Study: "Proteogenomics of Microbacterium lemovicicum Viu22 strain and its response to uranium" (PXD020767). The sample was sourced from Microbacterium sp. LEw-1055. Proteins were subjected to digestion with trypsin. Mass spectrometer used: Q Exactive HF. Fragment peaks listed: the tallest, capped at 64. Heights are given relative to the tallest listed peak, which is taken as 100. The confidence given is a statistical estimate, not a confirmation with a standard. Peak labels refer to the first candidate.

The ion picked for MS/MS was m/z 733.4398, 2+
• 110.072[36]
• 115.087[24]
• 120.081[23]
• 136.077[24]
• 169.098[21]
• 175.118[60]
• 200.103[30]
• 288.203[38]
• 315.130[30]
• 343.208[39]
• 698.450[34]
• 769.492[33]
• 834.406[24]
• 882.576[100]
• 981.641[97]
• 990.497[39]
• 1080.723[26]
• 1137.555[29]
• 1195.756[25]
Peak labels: 175.118 (y1 +R), 288.203 (y2 +L), 698.450 (y6), 769.492 (y7 +A), 882.576 (y8 +I), 981.641 (y9 +V), 1080.723 (y10 +V), 1195.756 (y11 +D), 200.103 (b3 +AAG), 115.087 (a2), 169.098 (internal-AP), 315.130 (internal-AGAD)
Match: AAGADVVIAPTLVLR [confident, 99%]
Modified residues: none | Elemental formula: C66H116N18O19 | Theoretical neutral mass: 1464.8664 Da | Precursor mass error: -0.9 ppm | Backbone bonds with an ion: 9 of 14 | Precursor neutral mass: 1464.865 Da